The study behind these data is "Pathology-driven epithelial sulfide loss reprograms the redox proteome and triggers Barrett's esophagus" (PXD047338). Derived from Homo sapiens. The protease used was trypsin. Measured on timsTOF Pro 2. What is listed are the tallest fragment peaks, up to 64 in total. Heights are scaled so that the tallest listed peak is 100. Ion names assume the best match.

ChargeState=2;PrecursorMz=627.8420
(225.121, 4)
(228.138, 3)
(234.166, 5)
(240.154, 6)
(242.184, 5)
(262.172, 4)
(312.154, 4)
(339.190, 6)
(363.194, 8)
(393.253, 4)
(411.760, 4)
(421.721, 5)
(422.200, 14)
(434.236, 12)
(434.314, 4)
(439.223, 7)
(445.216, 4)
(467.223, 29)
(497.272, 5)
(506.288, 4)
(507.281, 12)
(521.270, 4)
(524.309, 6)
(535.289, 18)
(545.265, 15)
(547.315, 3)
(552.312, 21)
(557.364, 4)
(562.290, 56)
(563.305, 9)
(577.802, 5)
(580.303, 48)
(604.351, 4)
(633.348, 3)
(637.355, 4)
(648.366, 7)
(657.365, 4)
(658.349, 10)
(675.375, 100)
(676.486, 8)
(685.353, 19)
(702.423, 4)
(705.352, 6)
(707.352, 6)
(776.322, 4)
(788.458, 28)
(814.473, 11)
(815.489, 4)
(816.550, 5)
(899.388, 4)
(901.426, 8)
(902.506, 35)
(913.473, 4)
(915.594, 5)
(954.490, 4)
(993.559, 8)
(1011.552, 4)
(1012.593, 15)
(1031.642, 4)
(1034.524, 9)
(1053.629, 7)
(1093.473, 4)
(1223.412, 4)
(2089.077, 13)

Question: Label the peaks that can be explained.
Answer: 363.19 is y3, 434.24 is y4, 562.29 is y5, 675.38 is y6, 788.46 is y7, 902.51 is y8, 225.12 is b2, 467.22 is b4, 580.30 is b5, 545.27 is y5-NH3, 657.37 is y6-H2O, 658.35 is y6-NH3, 507.28 is y9-NH3^2, 552.31 is a5

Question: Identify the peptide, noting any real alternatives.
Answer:
1. (pyro)-QLQNIIQATSR 0.99

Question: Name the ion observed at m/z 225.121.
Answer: m/z 225.121 is b2: the first 2 residues (QL), charge 1+.

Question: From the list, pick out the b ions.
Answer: b2, b4 and b5.

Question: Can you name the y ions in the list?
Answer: y3, y4, y5, y6, y7 and y8.